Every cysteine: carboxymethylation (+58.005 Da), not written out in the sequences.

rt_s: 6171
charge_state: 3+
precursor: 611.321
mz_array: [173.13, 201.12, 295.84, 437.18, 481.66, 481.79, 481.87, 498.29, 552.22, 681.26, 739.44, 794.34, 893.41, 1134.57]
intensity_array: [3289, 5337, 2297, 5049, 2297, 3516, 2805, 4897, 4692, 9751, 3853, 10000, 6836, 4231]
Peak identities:
437.18 y3 +TCR
552.22 y4 +D
681.26 y5 +E
794.34 y6 +L
893.41 y7 +V
1134.57 y9 +LQ
201.12 b2 +VT
173.13 a2
498.29 int. PSTVL
ID: VTPSTVLLQVLEDTCR
Estimated probability: 0.90
Mods: only the fixed ones
Elemental formula: C78H134N20O28S
Calculated monoisotopic mass: 1830.9397 Da
Share of listed intensity explained: 79%
Bonds covered: 7 of 15
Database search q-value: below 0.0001
Protein's organism: Mus musculus
Measured neutral mass: 1830.941 Da
Residues the ladder does not order: V1-T2, P3-L7, L8-Q9, T14-R16

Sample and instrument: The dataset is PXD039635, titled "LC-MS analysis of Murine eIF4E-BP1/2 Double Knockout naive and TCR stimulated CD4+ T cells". The sample was taken from Mus musculus. Digestion: trypsin. Instrument = Orbitrap Fusion.